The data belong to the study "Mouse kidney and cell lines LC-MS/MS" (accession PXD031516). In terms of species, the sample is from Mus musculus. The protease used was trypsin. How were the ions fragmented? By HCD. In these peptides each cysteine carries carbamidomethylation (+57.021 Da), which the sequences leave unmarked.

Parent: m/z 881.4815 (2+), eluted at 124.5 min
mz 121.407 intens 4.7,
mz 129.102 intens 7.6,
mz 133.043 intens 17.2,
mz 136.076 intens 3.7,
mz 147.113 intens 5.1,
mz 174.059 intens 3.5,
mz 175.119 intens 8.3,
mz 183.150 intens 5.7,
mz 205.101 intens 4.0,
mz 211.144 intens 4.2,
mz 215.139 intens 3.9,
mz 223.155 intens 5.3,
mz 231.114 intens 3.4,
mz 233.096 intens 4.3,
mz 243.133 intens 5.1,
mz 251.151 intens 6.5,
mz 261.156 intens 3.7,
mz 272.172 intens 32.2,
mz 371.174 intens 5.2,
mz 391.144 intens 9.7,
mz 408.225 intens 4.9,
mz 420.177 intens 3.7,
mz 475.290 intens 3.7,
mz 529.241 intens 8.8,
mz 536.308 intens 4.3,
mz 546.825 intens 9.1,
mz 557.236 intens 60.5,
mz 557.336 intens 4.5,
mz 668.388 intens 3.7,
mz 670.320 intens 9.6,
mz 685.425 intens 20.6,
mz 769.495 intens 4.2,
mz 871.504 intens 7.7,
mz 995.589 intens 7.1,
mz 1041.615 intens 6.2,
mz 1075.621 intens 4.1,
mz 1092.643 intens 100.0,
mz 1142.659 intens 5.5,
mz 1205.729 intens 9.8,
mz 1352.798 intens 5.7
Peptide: [Formyl]-DYLHLPPEIVPATLR
Confidence in the match: moderate
Identified fragments: 175.119 (y1); 557.336 (y5); 769.495 (y7); 995.589 (y9); 1092.643 (y10); 546.825 (y10++); 1205.729 (y11); 420.177 (b3); 557.236 (b4); 670.320 (b5); 1075.621 (y10-NH3); 529.241 (a4); 183.150 (int LP-CO); 211.144 (int LP); 215.139 (int TL); 223.155 (int LH-CO); 243.133 (int EI); 251.151 (int LH); 536.308 (int PPEIV); 136.076 (Imm-Y)